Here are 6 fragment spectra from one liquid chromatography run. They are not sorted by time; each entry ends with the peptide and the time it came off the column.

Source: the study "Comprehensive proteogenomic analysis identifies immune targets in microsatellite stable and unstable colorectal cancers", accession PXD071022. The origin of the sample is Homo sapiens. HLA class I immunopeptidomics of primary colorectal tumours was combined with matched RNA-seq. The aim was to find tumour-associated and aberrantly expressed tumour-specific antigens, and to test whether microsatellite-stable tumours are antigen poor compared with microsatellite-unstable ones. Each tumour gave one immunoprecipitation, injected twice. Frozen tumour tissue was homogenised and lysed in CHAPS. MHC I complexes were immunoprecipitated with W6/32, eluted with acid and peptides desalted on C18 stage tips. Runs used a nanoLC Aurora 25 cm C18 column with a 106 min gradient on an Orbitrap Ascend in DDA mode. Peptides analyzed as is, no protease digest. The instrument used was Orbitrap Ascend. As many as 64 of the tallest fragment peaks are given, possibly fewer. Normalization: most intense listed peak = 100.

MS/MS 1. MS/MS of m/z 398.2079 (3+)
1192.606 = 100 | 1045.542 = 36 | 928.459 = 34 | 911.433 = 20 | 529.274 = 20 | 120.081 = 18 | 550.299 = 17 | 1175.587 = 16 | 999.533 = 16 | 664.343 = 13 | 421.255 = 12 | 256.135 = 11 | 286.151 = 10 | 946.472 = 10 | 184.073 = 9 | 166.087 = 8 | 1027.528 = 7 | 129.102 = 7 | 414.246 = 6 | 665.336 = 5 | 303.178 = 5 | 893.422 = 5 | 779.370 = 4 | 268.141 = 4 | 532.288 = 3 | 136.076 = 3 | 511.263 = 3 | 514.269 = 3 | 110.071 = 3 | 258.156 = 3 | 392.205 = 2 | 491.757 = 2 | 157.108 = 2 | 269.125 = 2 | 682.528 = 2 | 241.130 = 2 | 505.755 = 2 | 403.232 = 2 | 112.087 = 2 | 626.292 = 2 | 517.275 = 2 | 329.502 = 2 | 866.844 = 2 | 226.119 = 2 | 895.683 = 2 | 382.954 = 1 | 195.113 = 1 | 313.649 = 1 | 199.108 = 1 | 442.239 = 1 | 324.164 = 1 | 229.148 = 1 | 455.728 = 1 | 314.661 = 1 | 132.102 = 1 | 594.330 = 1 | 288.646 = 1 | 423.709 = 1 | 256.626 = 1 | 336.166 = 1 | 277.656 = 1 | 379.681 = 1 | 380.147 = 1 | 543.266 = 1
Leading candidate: REKDNERVF (0.99)
Marked peaks:
112.087  Imm-R-NH3
120.081  Imm-F
166.087  y1
256.135  b4-H2O 2+
256.626  b4-NH3 2+
258.156  a2
268.141  b2-H2O
269.125  b2-NH3
286.151  b2
313.649  b5-NH3 2+
324.164  y5-NH3 2+
392.205  parent-H2O 3+
414.246  b3
421.255  y3
455.728  b7-H2O 2+
505.755  b8-NH3 2+
511.263  b4-H2O
514.269  b8 2+
529.274  b4
532.288  y4-H2O
550.299  y4
626.292  b5-NH3
664.343  y5
779.370  y6
911.433  b7-NH3
928.459  b7
999.533  a8
1027.528  b8
1192.606  parent
Eluted at 24.2 min

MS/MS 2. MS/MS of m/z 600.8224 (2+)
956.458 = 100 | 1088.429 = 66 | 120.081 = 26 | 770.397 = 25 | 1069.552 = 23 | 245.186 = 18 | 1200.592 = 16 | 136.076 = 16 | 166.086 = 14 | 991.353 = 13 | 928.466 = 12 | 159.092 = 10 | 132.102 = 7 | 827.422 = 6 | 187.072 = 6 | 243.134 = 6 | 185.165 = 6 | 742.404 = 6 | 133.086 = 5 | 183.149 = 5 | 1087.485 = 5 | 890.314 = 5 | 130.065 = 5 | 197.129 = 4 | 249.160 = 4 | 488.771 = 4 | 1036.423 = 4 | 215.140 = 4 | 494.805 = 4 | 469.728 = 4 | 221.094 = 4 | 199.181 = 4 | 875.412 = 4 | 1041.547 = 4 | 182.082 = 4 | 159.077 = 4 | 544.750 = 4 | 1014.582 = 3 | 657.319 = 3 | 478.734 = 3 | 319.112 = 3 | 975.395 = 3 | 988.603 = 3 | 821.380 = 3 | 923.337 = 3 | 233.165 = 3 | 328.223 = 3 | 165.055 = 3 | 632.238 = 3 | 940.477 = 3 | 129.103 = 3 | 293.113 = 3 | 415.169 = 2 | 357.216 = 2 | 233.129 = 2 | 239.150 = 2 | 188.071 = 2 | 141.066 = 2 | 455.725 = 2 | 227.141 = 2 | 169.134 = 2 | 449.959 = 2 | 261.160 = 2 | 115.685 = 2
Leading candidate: GEWRQLGELL (0.99)
Marked peaks:
132.102  y1
159.077  a2
159.092  Imm-W
187.072  b2
215.140  int(EL-CO)
243.134  int(EL)
245.186  y2
469.728  b8-H2O 2+
478.734  b8 2+
657.319  b5
742.404  a6
770.397  b6
827.422  b7
928.466  a8
956.458  b8
1014.582  y8
1041.547  a9
1069.552  b9
Eluted at 103.1 min

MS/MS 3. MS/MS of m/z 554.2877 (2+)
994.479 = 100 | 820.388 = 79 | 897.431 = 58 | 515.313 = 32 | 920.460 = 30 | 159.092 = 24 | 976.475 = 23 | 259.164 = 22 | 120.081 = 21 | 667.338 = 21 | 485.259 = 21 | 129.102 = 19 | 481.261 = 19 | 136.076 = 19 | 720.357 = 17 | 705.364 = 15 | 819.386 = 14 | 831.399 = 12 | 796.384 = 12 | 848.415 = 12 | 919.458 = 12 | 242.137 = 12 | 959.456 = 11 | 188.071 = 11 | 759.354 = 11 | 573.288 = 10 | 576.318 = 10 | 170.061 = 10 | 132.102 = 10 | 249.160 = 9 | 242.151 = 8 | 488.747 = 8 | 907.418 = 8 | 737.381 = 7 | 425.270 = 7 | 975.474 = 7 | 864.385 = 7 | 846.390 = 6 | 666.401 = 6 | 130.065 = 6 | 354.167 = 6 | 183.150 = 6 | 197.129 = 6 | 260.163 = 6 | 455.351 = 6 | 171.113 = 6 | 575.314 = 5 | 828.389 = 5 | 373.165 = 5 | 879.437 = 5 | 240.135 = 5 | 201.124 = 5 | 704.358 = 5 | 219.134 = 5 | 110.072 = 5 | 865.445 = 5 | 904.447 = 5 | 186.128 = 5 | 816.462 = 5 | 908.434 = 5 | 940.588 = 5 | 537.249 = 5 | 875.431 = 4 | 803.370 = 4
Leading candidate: LPTEYERSL (0.99)
Marked peaks:
132.102  y1
136.076  Imm-Y
183.150  a2
201.124  y2-H2O
219.134  y2
667.338  y5
796.384  y6
897.431  y7
959.456  b8-NH3
976.475  b8
994.479  y8
Eluted at 58.1 min

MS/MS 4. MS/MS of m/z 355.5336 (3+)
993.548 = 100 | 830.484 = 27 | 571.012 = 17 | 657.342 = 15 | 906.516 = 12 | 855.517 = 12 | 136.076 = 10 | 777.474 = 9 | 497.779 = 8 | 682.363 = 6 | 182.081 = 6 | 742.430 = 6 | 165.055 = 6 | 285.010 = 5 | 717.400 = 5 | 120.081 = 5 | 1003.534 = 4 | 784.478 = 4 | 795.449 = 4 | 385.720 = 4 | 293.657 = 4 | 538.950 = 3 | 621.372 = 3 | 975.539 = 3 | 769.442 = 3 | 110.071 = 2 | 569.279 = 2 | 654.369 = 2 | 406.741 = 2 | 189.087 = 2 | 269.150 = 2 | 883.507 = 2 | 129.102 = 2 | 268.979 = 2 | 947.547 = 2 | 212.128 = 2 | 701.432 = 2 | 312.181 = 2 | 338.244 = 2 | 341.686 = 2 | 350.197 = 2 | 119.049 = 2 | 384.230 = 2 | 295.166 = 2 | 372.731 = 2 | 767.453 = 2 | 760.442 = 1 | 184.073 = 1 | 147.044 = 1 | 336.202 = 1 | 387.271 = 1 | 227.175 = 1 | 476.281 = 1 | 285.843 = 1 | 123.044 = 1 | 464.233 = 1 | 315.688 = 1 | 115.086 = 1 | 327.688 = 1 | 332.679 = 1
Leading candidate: ASERGRLLY (0.99)
Marked peaks:
136.076  Imm-Y
182.081  y1
227.175  int(LL)
295.166  y2
385.720  b7 2+
621.372  y5
657.342  b6
760.442  y6-NH3
777.474  y6
855.517  a8
883.507  b8
906.516  y7
975.539  y8-H2O
993.548  y8
Eluted at 40.7 min

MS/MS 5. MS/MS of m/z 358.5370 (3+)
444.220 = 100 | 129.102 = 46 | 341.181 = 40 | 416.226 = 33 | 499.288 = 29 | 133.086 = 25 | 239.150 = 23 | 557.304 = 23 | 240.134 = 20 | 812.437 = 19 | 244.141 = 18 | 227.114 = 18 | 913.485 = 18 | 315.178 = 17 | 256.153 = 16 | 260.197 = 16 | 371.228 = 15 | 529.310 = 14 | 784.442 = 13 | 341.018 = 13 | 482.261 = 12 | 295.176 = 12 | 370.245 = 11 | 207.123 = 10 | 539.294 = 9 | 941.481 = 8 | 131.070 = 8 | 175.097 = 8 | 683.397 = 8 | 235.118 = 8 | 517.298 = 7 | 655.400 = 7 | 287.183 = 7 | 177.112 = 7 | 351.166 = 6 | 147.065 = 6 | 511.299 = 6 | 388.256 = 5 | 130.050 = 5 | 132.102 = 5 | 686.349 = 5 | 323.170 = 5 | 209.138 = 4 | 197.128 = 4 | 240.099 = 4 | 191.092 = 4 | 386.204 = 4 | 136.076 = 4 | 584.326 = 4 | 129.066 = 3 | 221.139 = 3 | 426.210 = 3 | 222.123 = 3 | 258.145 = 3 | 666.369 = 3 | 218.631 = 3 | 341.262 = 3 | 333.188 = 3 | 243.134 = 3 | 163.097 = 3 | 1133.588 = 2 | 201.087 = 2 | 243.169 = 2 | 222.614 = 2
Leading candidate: SRAELEQKI (0.99)
Marked peaks:
132.102  y1
201.087  int(AE)
222.614  b4 2+
227.114  b2-NH3
243.134  int(EL)
243.169  y2-NH3
244.141  b2
260.197  y2
287.183  a3
315.178  b3
370.245  y3-H2O
371.228  y3-NH3
386.204  int(EQK)
388.256  y3
416.226  a4
426.210  b4-H2O
444.220  b4
499.288  y4-H2O
517.298  y4
529.310  a5
539.294  b5-H2O
557.304  b5
686.349  b6
Eluted at 35.1 min

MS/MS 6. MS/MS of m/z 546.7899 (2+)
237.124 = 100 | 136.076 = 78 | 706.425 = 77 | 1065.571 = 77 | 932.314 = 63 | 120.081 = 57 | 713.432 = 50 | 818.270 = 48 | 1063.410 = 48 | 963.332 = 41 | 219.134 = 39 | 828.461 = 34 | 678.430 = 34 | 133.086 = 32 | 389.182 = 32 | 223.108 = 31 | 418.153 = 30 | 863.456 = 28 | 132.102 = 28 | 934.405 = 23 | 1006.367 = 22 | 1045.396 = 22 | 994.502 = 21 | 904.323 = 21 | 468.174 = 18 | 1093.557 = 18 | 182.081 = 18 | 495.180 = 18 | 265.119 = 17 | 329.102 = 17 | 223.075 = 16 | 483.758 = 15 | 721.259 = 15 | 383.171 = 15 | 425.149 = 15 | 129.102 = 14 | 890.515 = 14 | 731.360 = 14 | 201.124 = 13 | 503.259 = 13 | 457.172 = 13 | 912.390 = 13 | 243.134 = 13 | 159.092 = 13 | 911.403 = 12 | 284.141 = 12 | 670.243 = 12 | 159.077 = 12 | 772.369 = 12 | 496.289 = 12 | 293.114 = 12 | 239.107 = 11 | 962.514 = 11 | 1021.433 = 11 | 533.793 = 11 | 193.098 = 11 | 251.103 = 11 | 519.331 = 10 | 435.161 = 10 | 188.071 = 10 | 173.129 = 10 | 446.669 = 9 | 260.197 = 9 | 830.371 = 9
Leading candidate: TYDPWIGKL (0.98)
Marked peaks:
132.102  y1
136.076  Imm-Y
159.092  Imm-W
237.124  a2
260.197  y2
265.119  b2
713.432  y6
828.461  y7
Eluted at 91.3 min